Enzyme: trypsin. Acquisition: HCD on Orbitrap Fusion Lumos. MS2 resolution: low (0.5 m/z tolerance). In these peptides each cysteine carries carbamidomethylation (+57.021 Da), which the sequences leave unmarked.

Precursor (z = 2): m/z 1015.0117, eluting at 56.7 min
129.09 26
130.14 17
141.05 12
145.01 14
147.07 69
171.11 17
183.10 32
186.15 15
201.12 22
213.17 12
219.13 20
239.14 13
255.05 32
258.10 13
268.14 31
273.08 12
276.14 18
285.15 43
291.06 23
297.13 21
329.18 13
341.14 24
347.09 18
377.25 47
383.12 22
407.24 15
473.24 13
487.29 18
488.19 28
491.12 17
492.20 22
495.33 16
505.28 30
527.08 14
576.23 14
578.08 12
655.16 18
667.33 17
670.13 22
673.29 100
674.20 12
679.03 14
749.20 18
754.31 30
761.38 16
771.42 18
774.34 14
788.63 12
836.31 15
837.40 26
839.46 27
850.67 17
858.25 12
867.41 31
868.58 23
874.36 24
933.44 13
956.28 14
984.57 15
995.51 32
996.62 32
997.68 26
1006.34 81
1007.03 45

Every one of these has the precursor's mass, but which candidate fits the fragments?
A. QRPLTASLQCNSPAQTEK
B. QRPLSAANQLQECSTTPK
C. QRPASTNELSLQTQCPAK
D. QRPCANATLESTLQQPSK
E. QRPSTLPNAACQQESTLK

A, peptide QRPLTASLQCNSPAQTEK. Ion types: b and y; matched: 15 for A, 4 for B, 5 for C, 2 for D and 3 for E.

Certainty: secure, 99%
Assigned peaks: y1 147.07; y2 276.14; y3 377.25; y4 505.28; y5 576.23; y6 673.29; y8 874.36; b2 285.15; b4 495.33; b6 667.33; b7 754.31; b8 867.41; b9 995.51; y1-H2O 129.09; y2-H2O 258.10; y4-NH3 488.19; b2-NH3 268.14; a8 839.46; precursor-H2O²⁺ 1006.34; y6 13C 674.20